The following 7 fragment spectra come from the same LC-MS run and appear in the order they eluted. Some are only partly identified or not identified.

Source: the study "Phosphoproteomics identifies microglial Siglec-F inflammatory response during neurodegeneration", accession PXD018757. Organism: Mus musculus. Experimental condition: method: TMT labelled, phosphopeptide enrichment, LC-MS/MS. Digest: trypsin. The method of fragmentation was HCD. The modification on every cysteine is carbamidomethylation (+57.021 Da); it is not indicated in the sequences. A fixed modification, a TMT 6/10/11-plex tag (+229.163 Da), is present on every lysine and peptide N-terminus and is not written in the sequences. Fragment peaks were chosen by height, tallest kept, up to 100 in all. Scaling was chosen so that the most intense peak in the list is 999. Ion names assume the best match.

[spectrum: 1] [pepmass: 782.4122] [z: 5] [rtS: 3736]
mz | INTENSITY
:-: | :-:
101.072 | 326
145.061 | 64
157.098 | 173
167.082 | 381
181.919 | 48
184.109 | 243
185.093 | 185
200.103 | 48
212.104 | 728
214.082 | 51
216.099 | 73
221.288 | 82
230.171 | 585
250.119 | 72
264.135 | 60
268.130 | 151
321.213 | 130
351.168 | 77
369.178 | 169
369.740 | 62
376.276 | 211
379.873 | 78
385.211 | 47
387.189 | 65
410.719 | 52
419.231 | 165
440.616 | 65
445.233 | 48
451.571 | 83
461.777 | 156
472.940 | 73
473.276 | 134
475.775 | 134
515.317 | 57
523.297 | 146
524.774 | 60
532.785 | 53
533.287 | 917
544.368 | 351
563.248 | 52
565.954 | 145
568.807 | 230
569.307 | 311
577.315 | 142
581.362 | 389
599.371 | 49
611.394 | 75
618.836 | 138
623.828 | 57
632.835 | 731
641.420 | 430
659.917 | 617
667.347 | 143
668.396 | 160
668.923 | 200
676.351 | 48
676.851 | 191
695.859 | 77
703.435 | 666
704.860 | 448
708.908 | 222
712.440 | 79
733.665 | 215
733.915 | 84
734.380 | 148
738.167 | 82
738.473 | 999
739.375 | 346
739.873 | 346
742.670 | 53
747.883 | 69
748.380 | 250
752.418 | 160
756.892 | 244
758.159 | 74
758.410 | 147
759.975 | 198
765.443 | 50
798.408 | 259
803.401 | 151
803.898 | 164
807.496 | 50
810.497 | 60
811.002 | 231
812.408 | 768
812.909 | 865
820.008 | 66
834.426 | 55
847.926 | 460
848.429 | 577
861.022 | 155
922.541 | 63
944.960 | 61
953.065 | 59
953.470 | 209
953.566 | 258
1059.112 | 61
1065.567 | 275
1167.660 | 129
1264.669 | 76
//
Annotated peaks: y1 +K = 376.276, y3 +PA = 544.368, y4 +P = 641.420, y4++ = 321.213, y5 +P = 738.473, y5++ = 369.740, y9++ = 708.908, y9+++ = 472.940, y10++ +S = 752.418, b2 +RE = 515.317, b5++ +HAN = 419.231, b6++ +I = 475.775, b7 +D = 1065.567, b7++ = 533.287, b8++ +A = 568.807, b9 +Q = 1264.669, b9++ = 632.835, b10++ +S = 676.351, b11++ +G = 704.860, b12++ +S = 748.380, b13++ +Q = 812.408, b14++ +A = 847.926, b16++ +PN = 953.470, y6-H3PO4 = 807.496, y8-H3PO4++ = 611.394, y9-H3PO4++ = 659.917, y10-H3PO4++ = 703.435, y11-H3PO4++ = 759.975, y12-H3PO4++ = 810.497, y13-H3PO4++ = 861.022, y15-H3PO4++ = 953.065, b5-NH3++ = 410.719, b7-NH3++ = 524.774, b9-H2O++ = 623.828, b10-H2O++ = 667.347, b11-H2O++ = 695.859, b12-H2O++ = 739.375, b13-H2O++ = 803.401, b13-NH3++ = 803.898, b16-NH3++ = 944.960, internal-SG = 145.061, internal-PS-CO = 157.098, internal-PS-H2O = 167.082, internal-PN-CO = 184.109, internal-PS = 185.093, internal-AQ = 200.103, internal-PN = 212.104, internal-QS = 216.099, internal-PSTT = 387.189, internal-SPGK = 599.371, imm(Q) = 101.072, whole tag = 230.171, b8++ isotope = 569.307, b12-H2O++ isotope = 739.873, b13++ isotope = 812.909, b14++ isotope = 848.429
Rank 1: REHANIDAQSGSQAPNPSTTISPGKS[Phospho]PPPAK - 95%
Chemical formula: C156[13C]12H275N45[15N]3O56P
Monoisotopic mass: 3907.0198 Da
Intensity explained: 74%

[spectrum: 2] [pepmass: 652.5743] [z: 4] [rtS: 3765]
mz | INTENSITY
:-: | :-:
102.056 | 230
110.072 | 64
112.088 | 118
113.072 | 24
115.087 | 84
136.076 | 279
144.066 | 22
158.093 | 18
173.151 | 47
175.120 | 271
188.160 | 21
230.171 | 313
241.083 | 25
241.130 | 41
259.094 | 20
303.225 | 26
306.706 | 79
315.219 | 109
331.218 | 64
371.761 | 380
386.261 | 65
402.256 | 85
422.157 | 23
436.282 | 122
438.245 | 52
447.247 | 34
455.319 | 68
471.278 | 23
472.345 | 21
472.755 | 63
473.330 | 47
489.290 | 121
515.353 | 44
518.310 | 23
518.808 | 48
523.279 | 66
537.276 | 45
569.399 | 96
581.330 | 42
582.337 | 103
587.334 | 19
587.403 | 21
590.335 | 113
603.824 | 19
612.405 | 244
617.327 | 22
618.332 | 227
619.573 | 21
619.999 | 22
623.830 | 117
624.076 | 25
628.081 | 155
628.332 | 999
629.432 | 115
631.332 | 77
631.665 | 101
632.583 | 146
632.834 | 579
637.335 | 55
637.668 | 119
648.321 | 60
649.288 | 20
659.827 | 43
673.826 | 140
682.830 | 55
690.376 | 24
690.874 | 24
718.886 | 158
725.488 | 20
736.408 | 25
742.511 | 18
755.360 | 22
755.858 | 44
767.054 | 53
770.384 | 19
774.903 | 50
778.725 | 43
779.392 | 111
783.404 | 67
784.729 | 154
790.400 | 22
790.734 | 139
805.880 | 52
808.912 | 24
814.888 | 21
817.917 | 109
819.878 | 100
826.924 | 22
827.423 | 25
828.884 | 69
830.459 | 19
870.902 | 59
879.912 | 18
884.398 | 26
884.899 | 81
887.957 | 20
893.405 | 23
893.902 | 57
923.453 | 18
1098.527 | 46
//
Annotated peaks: y1 +R = 175.120, y3 +PK = 629.432, y3++ = 315.219, y4 +I = 742.511, y4++ = 371.761, y5++ +E = 436.282, y7++ +YE = 582.337, y9++ +SE = 690.376, y10++ +G = 718.886, y11++ +E = 783.404, b1 +T = 331.218, b2 +A = 402.256, b3 +S = 489.290, b4 +E = 618.332, b6++ +TR = 438.245, y1-NH3 = 158.093, y2-NH3 = 515.353, y3-NH3 = 612.405, y3-NH3++ = 306.706, y4-NH3 = 725.488, y12-H3PO4++ = 817.917, b3-H2O = 471.278, b7-H3PO4++ = 472.755, b8-H3PO4++ = 537.276, b10-H2O++ = 649.288, b11-H3PO4++ = 673.826, b12-H3PO4++ = 755.360, b13-H3PO4++ = 819.878, b14-H3PO4++ = 884.398, a1 = 303.225, a4 = 590.335, p-H3PO4++++ = 628.081, p-NH3++++ = 648.321, internal-EYE = 422.157, imm(E) = 102.056, imm(R-NH3) = 112.088, imm(Y) = 136.076, whole tag = 230.171, y9++ isotope = 690.874
Rank 1: TASETRS[Phospho]EGSEYEEIPKR - 90%; or TASET[Phospho]RSEGSEYEEIPKR - 5%
Chemical formula: C101[13C]8H178N27[15N]2O42P
Monoisotopic mass: 2606.2631 Da
Intensity explained: 48%

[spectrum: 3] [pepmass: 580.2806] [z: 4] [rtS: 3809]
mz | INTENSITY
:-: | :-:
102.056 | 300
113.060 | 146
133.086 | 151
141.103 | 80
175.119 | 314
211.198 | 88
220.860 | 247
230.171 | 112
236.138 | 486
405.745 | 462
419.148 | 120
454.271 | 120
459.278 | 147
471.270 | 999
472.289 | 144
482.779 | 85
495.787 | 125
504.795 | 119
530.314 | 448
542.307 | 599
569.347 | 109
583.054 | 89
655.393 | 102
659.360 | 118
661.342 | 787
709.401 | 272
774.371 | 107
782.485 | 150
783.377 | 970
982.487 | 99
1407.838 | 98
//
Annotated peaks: y1 +R = 175.119, y4 +PAQ = 471.270, y4++ = 236.138, y5 +A = 542.307, y6 +I = 655.393, b5++ = 405.745, b6++ +P = 454.271, b7++ +T = 504.795, b7-H2O++ = 495.787, b10-H3PO4++ = 661.342, b12-H3PO4++ = 783.377, imm(E) = 102.056, whole tag = 230.171
Rank 1: RHSSLPTES[Phospho]DEDIAPAQR - 65%; or RHSSLPT[Phospho]ESDEDIAPAQR - 25%

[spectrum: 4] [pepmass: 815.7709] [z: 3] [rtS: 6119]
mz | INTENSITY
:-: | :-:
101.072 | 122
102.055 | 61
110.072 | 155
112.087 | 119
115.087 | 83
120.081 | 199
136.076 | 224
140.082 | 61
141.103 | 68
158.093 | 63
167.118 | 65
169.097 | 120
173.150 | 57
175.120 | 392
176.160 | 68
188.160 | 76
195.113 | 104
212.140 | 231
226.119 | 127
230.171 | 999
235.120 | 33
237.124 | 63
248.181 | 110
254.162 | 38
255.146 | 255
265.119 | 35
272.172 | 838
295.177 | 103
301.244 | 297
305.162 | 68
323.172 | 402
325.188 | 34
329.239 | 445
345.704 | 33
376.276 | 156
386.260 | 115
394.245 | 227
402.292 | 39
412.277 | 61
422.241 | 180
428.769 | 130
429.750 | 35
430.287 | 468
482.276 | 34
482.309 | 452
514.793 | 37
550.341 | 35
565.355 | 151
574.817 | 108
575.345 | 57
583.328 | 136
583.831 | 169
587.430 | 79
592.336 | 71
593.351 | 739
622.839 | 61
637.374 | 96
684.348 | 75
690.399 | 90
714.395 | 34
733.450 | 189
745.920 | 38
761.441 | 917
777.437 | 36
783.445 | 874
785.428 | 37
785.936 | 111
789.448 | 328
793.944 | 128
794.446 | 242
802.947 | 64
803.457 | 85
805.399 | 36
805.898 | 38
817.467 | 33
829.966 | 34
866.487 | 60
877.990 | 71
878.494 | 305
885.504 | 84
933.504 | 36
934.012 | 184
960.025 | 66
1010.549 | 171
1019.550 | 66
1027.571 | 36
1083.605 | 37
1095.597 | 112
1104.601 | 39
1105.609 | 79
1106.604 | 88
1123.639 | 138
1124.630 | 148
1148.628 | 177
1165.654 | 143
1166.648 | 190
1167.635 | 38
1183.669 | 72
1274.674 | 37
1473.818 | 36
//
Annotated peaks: y1 +R = 175.120, y2 +P = 272.172, y4 +PI = 482.309, b1 +V = 329.239, b2 +T = 430.287, b3 +Y = 593.351, b4 +P = 690.399, b5 +A = 761.441, b8 +PPQ = 1083.605, b13++ = 817.467, y1-NH3 = 158.093, y2-H2O = 254.162, y2-NH3 = 255.146, y6-H3PO4 = 714.395, y10-H3PO4++ = 583.328, y14-H3PO4++ = 793.944, y16-H3PO4++ = 877.990, b2-H2O = 412.277, b3-H2O = 575.345, b9-NH3 = 1165.654, b15-H3PO4++ = 933.504, a1 = 301.244, a2 = 402.292, a3 = 565.355, a5 = 733.450, internal-PPQ = 323.172, internal-PQV = 325.188, internal-PPQV = 422.241, imm(Q) = 101.072, imm(R-NH3) = 112.087, imm(Y) = 136.076, whole tag = 230.171, y10-H3PO4++ isotope = 583.831, y14-H3PO4++ isotope = 794.446, b9-NH3 isotope = 1166.648
Rank 1: VTYPAPPQVPPTRYS[Phospho]PIPR - 98%
Chemical formula: C108[13C]4H175N27[15N]O31P
Monoisotopic mass: 2444.2820 Da
Intensity explained: 56%

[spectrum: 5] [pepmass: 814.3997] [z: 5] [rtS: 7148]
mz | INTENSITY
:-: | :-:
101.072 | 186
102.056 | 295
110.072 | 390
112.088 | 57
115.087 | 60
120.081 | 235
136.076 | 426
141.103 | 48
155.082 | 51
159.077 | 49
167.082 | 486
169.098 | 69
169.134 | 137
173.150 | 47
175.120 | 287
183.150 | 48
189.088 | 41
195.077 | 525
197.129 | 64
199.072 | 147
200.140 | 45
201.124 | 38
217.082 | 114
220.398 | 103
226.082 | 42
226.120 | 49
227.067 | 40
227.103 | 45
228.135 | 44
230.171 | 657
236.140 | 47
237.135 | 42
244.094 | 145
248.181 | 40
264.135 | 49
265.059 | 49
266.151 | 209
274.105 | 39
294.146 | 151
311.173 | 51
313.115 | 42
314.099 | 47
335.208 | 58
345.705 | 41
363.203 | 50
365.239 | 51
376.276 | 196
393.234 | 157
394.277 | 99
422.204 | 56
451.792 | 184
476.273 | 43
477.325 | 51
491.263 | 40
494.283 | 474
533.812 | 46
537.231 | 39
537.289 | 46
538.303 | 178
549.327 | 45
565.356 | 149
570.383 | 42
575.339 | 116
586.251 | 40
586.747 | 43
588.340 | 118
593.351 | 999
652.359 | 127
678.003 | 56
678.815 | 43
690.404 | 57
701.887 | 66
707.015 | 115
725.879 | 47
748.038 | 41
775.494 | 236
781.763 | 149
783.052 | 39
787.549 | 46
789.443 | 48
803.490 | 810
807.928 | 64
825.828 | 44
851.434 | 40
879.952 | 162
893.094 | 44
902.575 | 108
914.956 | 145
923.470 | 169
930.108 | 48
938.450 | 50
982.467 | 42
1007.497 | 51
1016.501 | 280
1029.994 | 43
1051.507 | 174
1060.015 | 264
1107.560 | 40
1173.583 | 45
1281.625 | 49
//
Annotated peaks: y1 +R = 175.120, y4 +KVR = 787.549, y4++ = 394.277, y5 +D = 902.575, y5++ = 451.792, y8++ +GTD = 588.340, y11++ +FYE = 807.928, y13++ +GS = 879.952, y14++ +S = 923.470, y16++ +GE = 1016.501, y16+++ = 678.003, y17++ +S = 1060.015, y17+++ = 707.015, y19++ +NL = 1173.583, y21++ +SE = 1281.625, y22+++ +D = 893.094, b1 +Y = 393.234, b2 +T = 494.283, b3 +V = 593.351, b4 +P = 690.404, b5 +L = 803.490, y10-NH3++ = 725.879, y14-NH3++ = 914.956, y16-H2O++ = 1007.497, y17-NH3++ = 1051.507, y18-H2O++ = 1107.560, b2-H2O = 476.273, b3-H2O = 575.339, a1 = 365.239, a3 = 565.356, a5 = 775.494, internal-GT = 159.077, internal-VP-CO = 169.134, internal-SE-CO = 189.088, internal-VP = 197.129, internal-SE-H2O = 199.072, internal-VQ-CO = 200.140, internal-TV = 201.124, internal-SE = 217.082, internal-VQ = 228.135, internal-QD = 244.094, internal-PS[Phospho] = 265.059, internal-SGE = 274.105, imm(Q) = 101.072, imm(E) = 102.056, imm(R-NH3) = 112.088, imm(F) = 120.081, imm(Y) = 136.076, whole tag = 230.171
Rank 1: YTVPLPS[Phospho]PVQDSENLSGESGSFYEGTDDKVRR - 99%
Chemical formula: C168[13C]8H274N43[15N]2O63P
Monoisotopic mass: 4066.9567 Da
Intensity explained: 66%

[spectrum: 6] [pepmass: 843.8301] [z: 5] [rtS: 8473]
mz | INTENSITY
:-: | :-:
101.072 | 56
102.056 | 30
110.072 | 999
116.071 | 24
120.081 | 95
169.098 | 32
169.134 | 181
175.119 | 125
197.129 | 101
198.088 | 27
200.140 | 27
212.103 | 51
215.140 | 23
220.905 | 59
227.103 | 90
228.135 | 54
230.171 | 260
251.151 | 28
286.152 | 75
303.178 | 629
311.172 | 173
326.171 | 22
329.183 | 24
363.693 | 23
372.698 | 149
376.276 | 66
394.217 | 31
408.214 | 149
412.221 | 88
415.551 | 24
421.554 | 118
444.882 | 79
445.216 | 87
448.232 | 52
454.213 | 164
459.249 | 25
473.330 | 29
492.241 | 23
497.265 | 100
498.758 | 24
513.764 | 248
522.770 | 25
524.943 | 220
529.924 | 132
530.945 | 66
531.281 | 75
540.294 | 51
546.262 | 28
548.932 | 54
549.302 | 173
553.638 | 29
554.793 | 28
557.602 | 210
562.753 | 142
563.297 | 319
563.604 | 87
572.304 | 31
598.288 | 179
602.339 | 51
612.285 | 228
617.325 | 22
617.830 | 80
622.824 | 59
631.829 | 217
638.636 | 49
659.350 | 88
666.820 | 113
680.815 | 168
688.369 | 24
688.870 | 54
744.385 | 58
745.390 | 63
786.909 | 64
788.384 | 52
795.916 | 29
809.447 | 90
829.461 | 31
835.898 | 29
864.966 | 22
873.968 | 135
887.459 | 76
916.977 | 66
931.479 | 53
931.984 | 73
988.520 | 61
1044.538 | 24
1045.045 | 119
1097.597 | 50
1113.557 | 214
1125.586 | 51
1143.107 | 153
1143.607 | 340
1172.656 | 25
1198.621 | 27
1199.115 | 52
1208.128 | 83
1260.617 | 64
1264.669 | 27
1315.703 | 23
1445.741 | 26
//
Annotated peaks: y1 +R = 175.119, y2 +Q = 303.178, y4 +QD = 546.262, y5 +L = 659.350, y6 +E = 788.384, y7 +V = 887.459, y9 +PE = 1113.557, y10 +F = 1260.617, y11++ +K = 809.447, y12++ +E = 873.968, y13++ +D = 931.479, y15++ +NI = 1045.045, y17++ +PV = 1143.107, b2++ +DR = 251.151, b8++ = 562.753, b9++ +V = 612.285, b10++ +H = 680.815, b10+++ = 454.213, b12+++ +IN = 529.924, b13+++ +T = 563.604, y2-NH3 = 286.152, y12-H2O++ = 864.966, y18-H2O++ = 1198.621, y18-NH3++ = 1199.115, b4-H2O++ = 329.183, b5-H3PO4 = 744.385, b5-H3PO4++ = 372.698, b6-H3PO4++ = 408.214, b8-H3PO4++ = 513.764, b9-H3PO4 = 1125.586, b9-H3PO4++ = 563.297, b10-H3PO4++ = 631.829, b11-H3PO4++ = 688.369, b12-H3PO4++ = 745.390, b13-H3PO4++ = 795.916, b13-H2O++ = 835.898, b15-H3PO4++ = 916.977, internal-AP = 169.098, internal-PV-CO = 169.134, internal-PV = 197.129, internal-IN-CO = 200.140, internal-PN = 212.103, internal-TI = 215.140, internal-EP = 227.103, internal-IN = 228.135, internal-PNV = 311.172, internal-EPV = 326.171, internal-PNVH = 448.232, internal-DEK = 602.339, imm(Q) = 101.072, imm(E) = 102.056, imm(H) = 110.072, imm(F) = 120.081, whole tag = 230.171, y13++ isotope = 931.984, y17++ isotope = 1143.607
Rank 1: DRSSS[Phospho]APNVHINTIEPVNIDEKFPEVELQDQR - 40%; or DRSS[Phospho]SAPNVHINTIEPVNIDEKFPEVELQDQR - 35%; or DRS[Phospho]SSAPNVHINTIEPVNIDEKFPEVELQDQR - 20%

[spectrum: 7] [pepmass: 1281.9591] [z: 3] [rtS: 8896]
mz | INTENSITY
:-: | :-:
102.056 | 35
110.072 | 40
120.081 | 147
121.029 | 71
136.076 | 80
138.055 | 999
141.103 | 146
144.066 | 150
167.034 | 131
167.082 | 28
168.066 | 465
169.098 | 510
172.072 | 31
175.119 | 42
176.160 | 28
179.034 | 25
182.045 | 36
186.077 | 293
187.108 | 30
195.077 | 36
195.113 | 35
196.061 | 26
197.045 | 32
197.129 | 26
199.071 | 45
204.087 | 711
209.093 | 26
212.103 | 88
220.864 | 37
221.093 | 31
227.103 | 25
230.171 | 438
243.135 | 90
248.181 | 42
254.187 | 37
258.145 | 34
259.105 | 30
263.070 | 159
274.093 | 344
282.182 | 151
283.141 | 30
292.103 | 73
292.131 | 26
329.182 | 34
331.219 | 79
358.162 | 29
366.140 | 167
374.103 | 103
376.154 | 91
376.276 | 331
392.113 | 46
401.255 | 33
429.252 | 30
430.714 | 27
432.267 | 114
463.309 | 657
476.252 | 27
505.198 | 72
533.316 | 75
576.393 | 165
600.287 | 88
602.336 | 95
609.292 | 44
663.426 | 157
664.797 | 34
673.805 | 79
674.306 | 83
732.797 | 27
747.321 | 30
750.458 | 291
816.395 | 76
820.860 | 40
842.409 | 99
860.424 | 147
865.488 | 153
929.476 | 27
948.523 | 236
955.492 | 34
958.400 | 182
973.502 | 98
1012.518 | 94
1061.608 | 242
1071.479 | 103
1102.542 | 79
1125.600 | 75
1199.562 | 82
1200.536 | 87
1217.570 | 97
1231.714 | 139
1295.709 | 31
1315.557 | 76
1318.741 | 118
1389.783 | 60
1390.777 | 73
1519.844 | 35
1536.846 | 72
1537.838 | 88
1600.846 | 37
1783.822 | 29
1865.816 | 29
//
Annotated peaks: y1 +K = 376.276, y2 +S = 463.309, y3 +I = 576.393, y4 +S = 663.426, y5 +S = 750.458, y6 +D = 865.488, y7 +M[Oxidation] = 1012.518, y8 +I = 1125.600, y10 +GI = 1295.709, y13 +FAS = 1600.846, b1 +T = 331.219, b2 +T = 432.267, b3 +T = 533.316, b6 +S[Phospho]EE = 958.400, b7 +L = 1071.479, b8 +E = 1200.536, b9 +D = 1315.557, y7-CH4SO = 948.523, y8-CH4SO = 1061.608, y10-CH4SO = 1231.714, y11-CH4SO = 1318.741, y12-CH4SO = 1389.783, y13-CH4SO = 1536.846, b4-H3PO4 = 602.336, b6-H3PO4 = 860.424, b7-H3PO4 = 973.502, b8-H3PO4 = 1102.542, b9-H3PO4 = 1217.570, internal-SGI = 258.145, internal-SGN = 259.105, internal-PAI = 282.182, internal-NPA = 283.141, internal-ASGI = 329.182, internal-LED = 358.162, internal-EDM[Oxidation]-H2O = 374.103, internal-DM[Oxidation]L = 376.154, internal-EDM[Oxidation] = 392.113, internal-PAIF = 429.252, internal-LEDM[Oxidation] = 505.198, imm(E) = 102.056, imm(F) = 120.081, whole tag = 230.171, y12-CH4SO isotope = 1390.777, y13-CH4SO isotope = 1537.838
Rank 1: TTTS[Phospho]EELEDM[Oxidation]LESGNPAIFASGIIM[Oxidation]DSSISK - 85%
Chemical formula: C154[13C]8H266N35[15N]2O63PS2
Monoisotopic mass: 3842.8136 Da
Intensity explained: 48%